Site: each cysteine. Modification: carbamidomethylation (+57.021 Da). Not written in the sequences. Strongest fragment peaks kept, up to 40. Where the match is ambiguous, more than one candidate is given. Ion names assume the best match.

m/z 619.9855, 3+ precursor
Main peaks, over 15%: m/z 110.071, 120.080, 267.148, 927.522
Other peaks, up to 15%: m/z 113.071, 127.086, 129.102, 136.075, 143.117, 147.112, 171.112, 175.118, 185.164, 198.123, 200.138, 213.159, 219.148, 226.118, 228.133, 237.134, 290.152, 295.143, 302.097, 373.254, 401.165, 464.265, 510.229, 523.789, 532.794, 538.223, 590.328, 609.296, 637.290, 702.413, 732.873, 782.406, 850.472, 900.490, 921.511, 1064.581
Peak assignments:
y1 +R 175.118
y3 +VV 373.254
y6 +TLD 702.413
y8 +PQ 927.522
y8 2+ 464.265
y9 +H 1064.581
y9 2+ 532.794
y13 2+ 732.873
y14 2+ +V 782.406
b2 +FF 295.143
y9-H2O 2+ 523.789
a2 267.148
int. VA-CO 143.117
int. VA 171.112
int. PQ-CO 198.123
int. PQ 226.118
int. VH 237.134
int. ADD 302.097
int. VADD 401.165
immonium H 110.071
immonium F 120.080
Ranking:
- FFVADDVHPQTLDVVR 90%
Elemental formula: C85H128N22O25 | Bond coverage: 7 of 15 | Precursor neutral mass: 1856.935 Da | Order not shown by the fragments: A4-V7, P9-Q10, T11-D13

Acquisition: Proteins were digested with trypsin. The mass spectrometer used was Q Exactive HF, with HCD as the fragmentation method.